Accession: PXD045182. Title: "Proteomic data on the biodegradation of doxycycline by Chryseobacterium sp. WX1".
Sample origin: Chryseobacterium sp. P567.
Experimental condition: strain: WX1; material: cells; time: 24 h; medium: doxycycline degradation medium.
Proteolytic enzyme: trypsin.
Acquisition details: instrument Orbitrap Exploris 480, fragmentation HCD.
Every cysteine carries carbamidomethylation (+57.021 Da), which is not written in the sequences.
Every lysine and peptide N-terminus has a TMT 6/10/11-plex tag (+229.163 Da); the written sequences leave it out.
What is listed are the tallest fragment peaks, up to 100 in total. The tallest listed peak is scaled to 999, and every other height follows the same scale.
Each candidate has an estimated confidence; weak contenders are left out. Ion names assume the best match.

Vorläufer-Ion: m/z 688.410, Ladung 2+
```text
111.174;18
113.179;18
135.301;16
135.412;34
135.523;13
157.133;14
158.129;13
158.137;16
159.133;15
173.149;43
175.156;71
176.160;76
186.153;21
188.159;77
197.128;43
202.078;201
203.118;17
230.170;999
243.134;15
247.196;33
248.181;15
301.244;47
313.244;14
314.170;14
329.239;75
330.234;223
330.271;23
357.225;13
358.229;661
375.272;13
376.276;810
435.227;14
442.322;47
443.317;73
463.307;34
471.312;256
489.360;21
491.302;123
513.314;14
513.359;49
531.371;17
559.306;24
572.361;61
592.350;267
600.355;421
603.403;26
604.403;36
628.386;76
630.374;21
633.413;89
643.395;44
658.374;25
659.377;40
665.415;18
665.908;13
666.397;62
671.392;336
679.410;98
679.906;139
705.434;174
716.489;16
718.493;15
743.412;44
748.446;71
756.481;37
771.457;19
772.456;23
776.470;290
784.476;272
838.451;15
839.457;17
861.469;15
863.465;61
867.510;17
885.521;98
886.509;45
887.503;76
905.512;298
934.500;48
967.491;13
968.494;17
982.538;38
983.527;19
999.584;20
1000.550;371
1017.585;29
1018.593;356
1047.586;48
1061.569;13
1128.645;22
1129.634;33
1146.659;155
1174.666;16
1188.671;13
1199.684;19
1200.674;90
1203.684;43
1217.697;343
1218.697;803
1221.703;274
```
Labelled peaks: y1 +K = 376.276 | y2 +S = 463.307 | y4 +GI = 633.413 | y5 +D = 748.446 | y6 +N[Deamidated] = 863.465 | y7 +A = 934.500 | y8 +L = 1047.586 | b1 +V = 329.239 | b2 +L = 442.322 | b3 +A = 513.359 | b4 +N[Deamidated] = 628.386 | b5 +D = 743.412 | b8 +GIS = 1000.550 | b8-H2O = 982.538 | b8-NH3 = 983.527 | a1 = 301.244 | precursor-H2O(2+) = 679.410 | precursor-NH3(2+) = 679.906 | intact tag = 230.170
Proposed peptides:
1. VLAN[Deamidated]DGISK - 0.99
Modified residues: deamidation on N4
Calculated monoisotopic mass: 1374.8124 Da
Share of listed intensity explained: 30%
Bonds covered: 7 of 8
Order not fixed by the main ion series: G6-I7